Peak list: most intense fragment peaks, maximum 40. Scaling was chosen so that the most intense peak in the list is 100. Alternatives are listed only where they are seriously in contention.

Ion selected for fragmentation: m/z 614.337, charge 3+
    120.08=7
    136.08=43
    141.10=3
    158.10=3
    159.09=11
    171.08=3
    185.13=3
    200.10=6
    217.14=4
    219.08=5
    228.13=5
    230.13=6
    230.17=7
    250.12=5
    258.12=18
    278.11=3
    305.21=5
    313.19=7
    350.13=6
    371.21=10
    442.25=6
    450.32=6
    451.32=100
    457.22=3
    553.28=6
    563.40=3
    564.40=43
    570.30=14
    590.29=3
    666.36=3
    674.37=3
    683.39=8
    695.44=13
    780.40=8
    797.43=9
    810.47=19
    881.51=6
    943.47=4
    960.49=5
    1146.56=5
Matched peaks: 451.32 is y1+, 564.40 is y2+, 695.44 is y3+, 810.47 is y4+, 881.51 is y5+, 258.12 is b2+, 371.21 is b3+, 442.25 is b4+, 570.30 is b5+, 683.39 is b6+, 797.43 is b7+, 960.49 is b8+, 1146.56 is b10+, 553.28 is b5-NH3+, 666.36 is b6-NH3+, 780.40 is b7-NH3+, 943.47 is b8-NH3+, 230.13 is a2+, 185.13 is internal AI, 200.10 is internal AQ, 228.13 is internal LN, 250.12 is internal NY-CO, 278.11 is internal NY, 313.19 is internal IAQ, 350.13 is internal YAD, 136.08 is Y immonium, 159.09 is W immonium, 305.21 is intact tag
Interpretation: WAIAQLNYADMLK[TMTpro] [very high]
Mods: a TMTpro tag on K13
Formula: C79[13C]7H134N18[15N]2O22S
Cleavages seen: 11 of 12
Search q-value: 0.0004
Order taken from the database: W1-A2

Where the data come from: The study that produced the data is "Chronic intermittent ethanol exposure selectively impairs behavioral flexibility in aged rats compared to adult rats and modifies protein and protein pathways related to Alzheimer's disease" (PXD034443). The biological source of the sample is Rattus norvegicus. The sample: material: hippocampus; time: young adult (8 weeks old at start); tmt mix: ethanol gavage and water gavage rats; fraction: 8. Protease for the digest: trypsin. Instrument | Q Exactive HF.